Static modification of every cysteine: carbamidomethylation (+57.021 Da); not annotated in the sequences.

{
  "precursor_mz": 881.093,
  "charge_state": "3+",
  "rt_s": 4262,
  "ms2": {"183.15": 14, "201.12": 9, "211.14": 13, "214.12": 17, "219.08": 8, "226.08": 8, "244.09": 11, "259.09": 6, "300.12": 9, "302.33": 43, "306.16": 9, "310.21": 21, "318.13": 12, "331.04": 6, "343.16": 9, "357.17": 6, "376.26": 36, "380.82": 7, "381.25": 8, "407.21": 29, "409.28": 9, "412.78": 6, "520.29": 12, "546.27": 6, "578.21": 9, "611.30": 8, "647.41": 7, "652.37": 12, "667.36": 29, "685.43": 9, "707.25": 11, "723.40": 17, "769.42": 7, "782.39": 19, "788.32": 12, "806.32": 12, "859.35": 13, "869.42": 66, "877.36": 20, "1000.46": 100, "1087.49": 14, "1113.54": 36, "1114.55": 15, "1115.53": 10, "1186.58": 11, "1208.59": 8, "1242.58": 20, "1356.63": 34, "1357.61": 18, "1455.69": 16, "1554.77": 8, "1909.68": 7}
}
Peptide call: TTDMEEVAPIVVNEIMSDFLTMR (0.99)
Molecular formula: C113H185N27O39S3
Theoretical neutral mass: 2640.2485 Da
Explained intensity: 72%
Backbone bonds with an ion: 17 of 22
Measured neutral mass: 2640.257 Da
Peak assignments: y2+ at 306.16 | y3+ at 407.21 | y4+ at 520.29 | y5+ at 667.36 | y6+ at 782.39 | y7+ at 869.42 | y8+ at 1000.46 | y9+ at 1113.54 | y10+ at 1242.58 | y11+ at 1356.63 | y12+ at 1455.69 | y13+ at 1554.77 | b3+ at 318.13 | b5+ at 578.21 | b6+ at 707.25 | b7+ at 806.32 | b8+ at 877.36 | b10+ at 1087.49 | b11+ at 1186.58 | b3-H2O+ at 300.12 | b7-H2O+ at 788.32 | b8-H2O+ at 859.35 | int(PI-CO) at 183.15 | int(PI) at 211.14 | int(VN) at 214.12 | int(MS) at 219.08 | int(NE-H2O) at 226.08 | int(NE) at 244.09 | int(EE) at 259.09 | int(PIV) at 310.21 | int(VNE) at 343.16 | int(PIVV) at 409.28

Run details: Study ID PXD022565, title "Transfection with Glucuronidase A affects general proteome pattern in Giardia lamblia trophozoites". Sample species: Giardia duodenalis assemblage B. Conditions of this sample: strain: WBC6; material: trophozoites; genotype: wild type (untransfected); medium: modified TYI-S-33. The protease used was trypsin. Run on Q Exactive HF, fragmented with HCD.